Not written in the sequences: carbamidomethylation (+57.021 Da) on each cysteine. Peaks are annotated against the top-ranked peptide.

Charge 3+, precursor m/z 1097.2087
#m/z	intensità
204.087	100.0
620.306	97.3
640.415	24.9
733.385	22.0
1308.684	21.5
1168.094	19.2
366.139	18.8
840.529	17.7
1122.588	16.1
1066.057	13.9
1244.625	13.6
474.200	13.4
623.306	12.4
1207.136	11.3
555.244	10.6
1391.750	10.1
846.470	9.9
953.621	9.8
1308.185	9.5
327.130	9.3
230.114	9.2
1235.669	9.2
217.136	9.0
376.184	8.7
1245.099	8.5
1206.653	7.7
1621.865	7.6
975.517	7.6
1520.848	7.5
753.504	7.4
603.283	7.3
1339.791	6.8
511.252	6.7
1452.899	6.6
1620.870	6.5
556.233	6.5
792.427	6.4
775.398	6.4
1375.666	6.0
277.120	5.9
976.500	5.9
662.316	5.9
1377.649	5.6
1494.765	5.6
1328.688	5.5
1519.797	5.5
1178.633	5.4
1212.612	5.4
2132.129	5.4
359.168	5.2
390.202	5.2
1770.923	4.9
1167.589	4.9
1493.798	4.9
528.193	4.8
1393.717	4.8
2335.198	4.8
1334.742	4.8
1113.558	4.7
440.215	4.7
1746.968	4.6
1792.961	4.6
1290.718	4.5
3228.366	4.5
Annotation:
oxonium HexNAc: 204.087
int. TQ: 230.114
int. FE: 277.120
oxonium HexHexNAc: 366.139
y3: 376.184
int. IFE: 390.202
int. PFND: 474.200
int. PEGNI: 511.252
oxonium Hex2HexNAc: 528.193
y5-NH3: 603.283
y5: 620.306
b7-NH3: 662.316
y6: 733.385
b8-NH3: 775.398
b8: 792.427
y7: 846.470
y8: 975.517
y19(2+): 1066.057
y9: 1122.588
Y0(2+): 1206.653
y10: 1235.669
b13: 1290.718
Y1(2+): 1308.185
Y1(2+) 13C: 1308.684
y11: 1334.742
y12: 1391.750
y13: 1519.797
y14: 1620.870
y14 13C: 1621.865
Likeliest peptide: APIPEGNITQGVIFELLPFNDK plus an N-glycan near 876 Da; its composition is open, taking the precursor as the M+1 isotope peak 90%
Measured neutral mass: 3288.604 Da

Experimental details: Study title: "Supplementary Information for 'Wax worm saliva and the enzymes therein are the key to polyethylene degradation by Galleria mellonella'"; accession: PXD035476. Sample source (organism): Galleria mellonella. Conditions of this sample: material: saliva; time: larva; medium: beeswax. Proteins were digested with trypsin. Run on Q Exactive HF.